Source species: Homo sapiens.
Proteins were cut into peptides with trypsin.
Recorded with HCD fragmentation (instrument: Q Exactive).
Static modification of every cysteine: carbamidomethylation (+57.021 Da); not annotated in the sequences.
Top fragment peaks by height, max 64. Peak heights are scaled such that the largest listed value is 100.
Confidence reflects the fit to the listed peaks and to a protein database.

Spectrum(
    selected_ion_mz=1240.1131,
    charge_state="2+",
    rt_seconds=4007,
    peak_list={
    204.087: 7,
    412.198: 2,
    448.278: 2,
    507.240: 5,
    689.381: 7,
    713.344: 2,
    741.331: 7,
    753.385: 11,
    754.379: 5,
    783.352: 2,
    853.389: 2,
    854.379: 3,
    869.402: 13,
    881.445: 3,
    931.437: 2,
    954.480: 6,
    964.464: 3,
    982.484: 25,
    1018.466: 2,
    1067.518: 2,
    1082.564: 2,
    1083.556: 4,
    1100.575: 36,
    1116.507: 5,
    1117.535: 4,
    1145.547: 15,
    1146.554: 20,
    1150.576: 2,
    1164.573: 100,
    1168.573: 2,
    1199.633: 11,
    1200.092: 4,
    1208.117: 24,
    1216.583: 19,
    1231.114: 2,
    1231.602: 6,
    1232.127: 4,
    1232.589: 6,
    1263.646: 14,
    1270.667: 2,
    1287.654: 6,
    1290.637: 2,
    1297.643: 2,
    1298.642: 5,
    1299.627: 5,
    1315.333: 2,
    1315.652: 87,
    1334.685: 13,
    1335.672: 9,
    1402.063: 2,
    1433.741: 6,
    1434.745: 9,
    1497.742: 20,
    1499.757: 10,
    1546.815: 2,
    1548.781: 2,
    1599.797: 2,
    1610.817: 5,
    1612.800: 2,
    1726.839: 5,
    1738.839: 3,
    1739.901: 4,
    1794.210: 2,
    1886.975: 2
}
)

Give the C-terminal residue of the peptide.
Lysine, symbol K.

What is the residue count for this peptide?
The peptide has 21 residues.

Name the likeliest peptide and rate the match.
* KAFCSFQIYAVPWQGTM(ox)TLSK: very high

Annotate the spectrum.
y10 = 1164.573; b11 = 1315.652; y10-CH4SO = 1100.575; b8 = 982.484; prec-CH4SO++ = 1208.117; y10-H2O = 1146.554; y13 = 1497.742; b10 = 1216.583; b9 = 1145.547; y11 = 1263.646; y12 = 1334.685; b7 = 869.402; y7 = 753.385; y13-CH4SO M+1 = 1434.745; b6 = 741.331; y7-CH4SO = 689.381; y13-CH4SO = 1433.741; a11 = 1287.654; prec-NH3++ = 1231.602; b11-NH3 = 1298.642; y14 = 1610.817; b4 = 507.240; b14 = 1726.839; b8-H2O = 964.464; y8 = 881.445; y4 = 448.278; prec-H2O++ = 1231.114; b11-H2O = 1297.643; a6 = 713.344; y9 = 1067.518; int(PWQ) = 412.198

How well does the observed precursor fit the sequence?
Expected m/z 1240.1111; deviation +1.6 ppm.